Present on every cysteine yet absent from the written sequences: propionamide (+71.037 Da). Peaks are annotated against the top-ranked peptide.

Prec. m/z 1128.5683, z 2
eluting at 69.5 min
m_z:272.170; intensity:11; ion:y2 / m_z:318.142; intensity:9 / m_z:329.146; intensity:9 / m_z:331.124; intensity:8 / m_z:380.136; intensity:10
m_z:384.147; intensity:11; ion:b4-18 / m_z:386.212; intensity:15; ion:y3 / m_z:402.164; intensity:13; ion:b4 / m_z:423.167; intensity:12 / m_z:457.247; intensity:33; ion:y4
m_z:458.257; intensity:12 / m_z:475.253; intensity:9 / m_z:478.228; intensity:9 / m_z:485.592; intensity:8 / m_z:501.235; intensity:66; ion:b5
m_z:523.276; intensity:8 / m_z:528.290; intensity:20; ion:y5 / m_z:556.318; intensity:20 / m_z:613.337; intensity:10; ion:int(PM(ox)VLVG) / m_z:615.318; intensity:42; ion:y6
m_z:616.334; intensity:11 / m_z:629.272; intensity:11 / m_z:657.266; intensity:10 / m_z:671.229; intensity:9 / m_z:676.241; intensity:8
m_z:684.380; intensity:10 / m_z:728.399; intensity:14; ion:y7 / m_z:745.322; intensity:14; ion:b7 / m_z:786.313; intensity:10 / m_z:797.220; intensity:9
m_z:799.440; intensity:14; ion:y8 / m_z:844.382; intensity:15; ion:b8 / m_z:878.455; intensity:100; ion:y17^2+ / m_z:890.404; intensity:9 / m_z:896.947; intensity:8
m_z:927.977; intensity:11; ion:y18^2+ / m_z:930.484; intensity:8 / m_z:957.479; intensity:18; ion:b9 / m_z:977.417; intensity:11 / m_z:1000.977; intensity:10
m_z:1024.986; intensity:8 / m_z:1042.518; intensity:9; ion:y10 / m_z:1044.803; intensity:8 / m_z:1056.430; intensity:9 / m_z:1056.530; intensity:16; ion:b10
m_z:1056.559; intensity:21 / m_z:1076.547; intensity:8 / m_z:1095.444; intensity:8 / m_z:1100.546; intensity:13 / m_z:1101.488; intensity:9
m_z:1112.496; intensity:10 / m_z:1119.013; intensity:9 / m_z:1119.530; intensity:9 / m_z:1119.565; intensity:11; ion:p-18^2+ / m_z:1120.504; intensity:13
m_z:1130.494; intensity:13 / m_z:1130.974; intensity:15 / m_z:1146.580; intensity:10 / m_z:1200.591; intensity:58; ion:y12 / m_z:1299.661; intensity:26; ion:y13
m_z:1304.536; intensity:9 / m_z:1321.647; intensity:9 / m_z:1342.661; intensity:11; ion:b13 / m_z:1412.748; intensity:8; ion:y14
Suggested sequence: NASEVPM(ox)VLVGTQDAISAANPR (confidence 0.99)
Formula: C94H158N28O34S
Precursor mass error: +0.2 ppm
Share of listed intensity explained: 56%
Bonds covered: 15 of 21
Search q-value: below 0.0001
From protein: Arf-GAP with GTPase, ANK repeat and PH domain-containing protein 3 (AGAP3, Q96P47)
Protein positions: 187-208
Measured neutral mass: 2255.122 Da
Order not fixed by the main ion series: N1-E4, P6-M7, G11-T12, P21-R22

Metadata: The sample analysed here came from Homo sapiens. Sample conditions: material: cerebral cortex; clinical group: chronic traumatic encephalopathy; extract: sarkosyl-insoluble fraction. Proteins were proteolysed with trypsin. The instrument was timsTOF Pro.